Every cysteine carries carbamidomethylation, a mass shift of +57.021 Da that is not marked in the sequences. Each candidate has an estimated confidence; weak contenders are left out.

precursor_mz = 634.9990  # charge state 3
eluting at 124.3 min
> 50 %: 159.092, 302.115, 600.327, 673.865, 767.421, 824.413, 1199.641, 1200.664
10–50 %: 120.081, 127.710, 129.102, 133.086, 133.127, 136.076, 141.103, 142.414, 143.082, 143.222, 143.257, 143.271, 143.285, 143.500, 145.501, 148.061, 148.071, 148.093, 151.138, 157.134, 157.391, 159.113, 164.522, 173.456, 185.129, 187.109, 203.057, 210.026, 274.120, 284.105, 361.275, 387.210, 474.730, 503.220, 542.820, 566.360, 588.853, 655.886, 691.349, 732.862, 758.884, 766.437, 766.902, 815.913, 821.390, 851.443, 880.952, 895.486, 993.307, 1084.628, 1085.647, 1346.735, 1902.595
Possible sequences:
  AAIDWFDGK[+4.0251]EFSGNPIK[+4.0251] [99%]
PTMs: a SILAC label on K9 and a SILAC label on K17
Elemental formula: C88H119[2H]8N21O26
Calculated mass: 1901.9763 Da
Mass error: -0.6 ppm
Cleavages seen: 10 of 16
Protein match: RNA-binding protein FUS (FUS, P35637)
Protein positions: 349-365
Neutral mass: 1901.975 Da
Matched peaks: imm F = 120.081 | y1-H2O = 133.127 | b2 = 143.082 | y1 = 151.138 | int(AI-CO) = 157.134 | imm W = 159.092 | int(AI) = 185.129 | int(DW-CO) = 274.120 | int(DW) = 302.115 | y3 = 361.275 | y10++ = 542.820 | y11++ = 600.327 | y12++ = 673.865 | y7 = 766.437 | y13++ = 766.902 | y14-NH3++ = 815.913 | y14++ = 824.413 | y15++ = 880.952 | y8 = 895.486 | y10 = 1084.628 | y11 = 1199.641 | y12 = 1346.735

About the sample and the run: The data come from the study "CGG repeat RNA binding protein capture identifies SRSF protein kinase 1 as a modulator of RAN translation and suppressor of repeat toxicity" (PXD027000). The sample comes from Homo sapiens. Conditions of this sample: strain: HEK293T; material: cells; extract: FLAG pull-down of PP7-tagged RNA. Digested with trypsin. Run on Orbitrap Fusion, fragmented with HCD.